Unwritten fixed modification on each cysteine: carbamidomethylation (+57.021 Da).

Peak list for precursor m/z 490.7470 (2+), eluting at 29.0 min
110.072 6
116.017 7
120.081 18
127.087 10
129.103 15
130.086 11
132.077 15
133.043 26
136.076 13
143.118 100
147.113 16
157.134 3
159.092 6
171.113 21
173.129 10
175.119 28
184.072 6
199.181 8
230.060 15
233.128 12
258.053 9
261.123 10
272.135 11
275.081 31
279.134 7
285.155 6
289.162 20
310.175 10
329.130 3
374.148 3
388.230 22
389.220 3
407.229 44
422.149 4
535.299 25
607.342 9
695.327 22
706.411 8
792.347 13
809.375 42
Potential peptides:
#1 CNVSLPYK (high, 99%)
Modified residues: only the fixed ones
Molecular formula: C43H69N11O13S
Mass error: -0.3 ppm
Explained intensity: 30%
Bond coverage: 5 of 7
Taxon: Oryza sativa
Measured neutral mass: 979.479 Da
Residues the ladder does not order: C1-N2, S4-L5
Peak identities:
ion	m/z
y1-H2O	129.103
y1-NH3	130.086
a1	133.043
immonium Y	136.076
y1	147.113
b2-NH3	258.053
b2	275.081
y2	310.175
b3	374.148
y3-H2O	389.220
y3	407.229
y5	607.342
y6	706.411

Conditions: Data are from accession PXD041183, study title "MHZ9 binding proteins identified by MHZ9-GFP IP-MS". Material from Oryza sativa was analysed. The study identifies proteins that bind the rice protein MHZ9 by immunoprecipitation and mass spectrometry. Ethylene-treated etiolated seedlings expressing GFP-MHZ9 were to be compared with wild-type seedlings as negative control. Conditions of this sample: material: etiolated seedlings; treatment: ethylene; dose: 10 μL/L; time: 8 h ethylene, 2-day-old seedlings; extract: GFP-Trap immunoprecipitation. Digest: trypsin. Tandem mass spectra were obtained on Q Exactive.